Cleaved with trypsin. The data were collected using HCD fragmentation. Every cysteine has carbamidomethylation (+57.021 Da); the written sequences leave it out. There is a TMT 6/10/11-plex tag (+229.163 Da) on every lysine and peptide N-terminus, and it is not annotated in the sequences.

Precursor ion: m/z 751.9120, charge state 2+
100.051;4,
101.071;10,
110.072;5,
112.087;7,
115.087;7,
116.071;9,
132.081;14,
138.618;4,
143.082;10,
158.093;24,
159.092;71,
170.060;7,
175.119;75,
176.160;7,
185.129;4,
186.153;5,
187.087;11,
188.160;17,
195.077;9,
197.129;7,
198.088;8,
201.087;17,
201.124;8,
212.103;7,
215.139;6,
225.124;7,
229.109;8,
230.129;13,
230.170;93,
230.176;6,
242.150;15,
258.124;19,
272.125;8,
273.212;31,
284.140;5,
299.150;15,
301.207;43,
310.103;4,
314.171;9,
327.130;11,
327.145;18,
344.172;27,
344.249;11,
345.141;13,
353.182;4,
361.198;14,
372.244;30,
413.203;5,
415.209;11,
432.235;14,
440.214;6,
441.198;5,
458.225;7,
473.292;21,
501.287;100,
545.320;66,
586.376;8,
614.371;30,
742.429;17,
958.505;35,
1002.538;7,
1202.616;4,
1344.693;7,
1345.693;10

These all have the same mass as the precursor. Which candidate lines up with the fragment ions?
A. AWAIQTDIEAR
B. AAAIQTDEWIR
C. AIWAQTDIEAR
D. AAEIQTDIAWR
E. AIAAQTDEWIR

The answer is AAEIQTDIAWR, option D. b and y ion matches: 3 for A, 4 for B, 3 for C, 12 for D and 3 for E.

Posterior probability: 0.99
Ions assigned:
imm(Q): 101.071
imm(R-NH3): 112.087
y1-NH3: 158.093
imm(W): 159.092
y1: 175.119
int. IA: 185.129
int. AE: 201.087
int. AW-CO: 230.129
cleaved tag: 230.170
int. IQ: 242.150
int. AW: 258.124
a1: 273.212
b1: 301.207
int. AEI: 314.171
int. QTD-H2O: 327.130
y2-NH3: 344.172
a2: 344.249
int. QTD: 345.141
y2: 361.198
b2: 372.244
y3-NH3: 415.209
y3: 432.235
int. IQTD: 458.225
a3: 473.292
b3: 501.287
y4: 545.320
a4: 586.376
b4: 614.371
b5: 742.429
b7: 958.505
y8: 1002.538
y10: 1202.616